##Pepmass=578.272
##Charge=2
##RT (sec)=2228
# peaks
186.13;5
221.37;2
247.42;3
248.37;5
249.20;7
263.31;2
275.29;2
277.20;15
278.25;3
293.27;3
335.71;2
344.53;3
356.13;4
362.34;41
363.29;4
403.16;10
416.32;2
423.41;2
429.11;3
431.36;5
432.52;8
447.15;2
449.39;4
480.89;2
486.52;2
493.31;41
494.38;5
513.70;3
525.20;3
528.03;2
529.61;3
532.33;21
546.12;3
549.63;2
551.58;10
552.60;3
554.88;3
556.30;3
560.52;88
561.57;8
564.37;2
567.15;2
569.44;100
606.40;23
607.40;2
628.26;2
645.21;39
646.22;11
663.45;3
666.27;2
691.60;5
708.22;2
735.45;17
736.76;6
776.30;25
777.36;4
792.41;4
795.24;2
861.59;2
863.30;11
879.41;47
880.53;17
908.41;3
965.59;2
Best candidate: EYQELMNTK
Certainty: 95%
Next best: none in contention
Elemental formula: C49H78N12O18S | Calculated monoisotopic mass: 1154.5278 Da | Explained intensity: 48% | Bond coverage: 6 of 8 | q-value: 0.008 | Observed mass: 1154.529 Da
Peak annotations:
248.37  y2+
275.29  b2-H2O+
293.27  b2+
362.34  y3+
363.29  y3+ M+1
403.16  b3-H2O+
432.52  y7++
493.31  y4+
494.38  y4+ M+1
532.33  b4-H2O+
569.44  prec-H2O++
606.40  y5+
607.40  y5+ M+1
663.45  b5+
735.45  y6+
776.30  b6-H2O+
863.30  y7+
908.41  b7+

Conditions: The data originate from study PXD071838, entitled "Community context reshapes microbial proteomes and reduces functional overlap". The sample was digested using trypsin. Note that fragmentation was by CID. MS2 resolution: low (0.5 m/z tolerance).